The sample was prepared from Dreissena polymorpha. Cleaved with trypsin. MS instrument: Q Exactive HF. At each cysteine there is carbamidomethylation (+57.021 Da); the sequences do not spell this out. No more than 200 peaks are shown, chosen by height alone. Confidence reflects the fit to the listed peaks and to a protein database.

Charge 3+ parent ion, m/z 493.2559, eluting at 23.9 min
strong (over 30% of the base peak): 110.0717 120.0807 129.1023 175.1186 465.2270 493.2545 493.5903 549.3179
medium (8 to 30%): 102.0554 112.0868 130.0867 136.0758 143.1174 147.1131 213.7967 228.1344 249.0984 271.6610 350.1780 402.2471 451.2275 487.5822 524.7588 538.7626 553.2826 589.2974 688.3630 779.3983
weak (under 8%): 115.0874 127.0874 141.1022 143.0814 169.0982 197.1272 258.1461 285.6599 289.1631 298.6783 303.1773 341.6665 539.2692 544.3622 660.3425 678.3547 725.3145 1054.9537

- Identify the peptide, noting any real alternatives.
  RRQEETEFLNR
Assignment confidence: 0.99

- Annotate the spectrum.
  immonium E at 102.06 | immonium R-NH3 at 112.09 | immonium F at 120.08 | y1 at 175.12 | internal LN at 228.13 | b4(2+) at 285.66 | y2 at 289.16 | b5-NH3(2+) at 341.67 | b5(2+) at 350.18 | y3 at 402.25 | b7(2+) at 465.23 | p-NH3(3+) at 487.58 | p(3+) at 493.25 | p(3+)+i at 493.59 | b8(2+) at 538.76 | b8(2+)+i at 539.27 | y4 at 549.32 | b4-NH3 at 553.28 | y5-H2O at 660.34 | y5 at 678.35 | y6 at 779.40

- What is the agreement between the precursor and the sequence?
  The calculated value is m/z 493.2551, and the resulting error is +1.7 ppm.

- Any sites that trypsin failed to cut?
  The count is 2, after R1 and R2.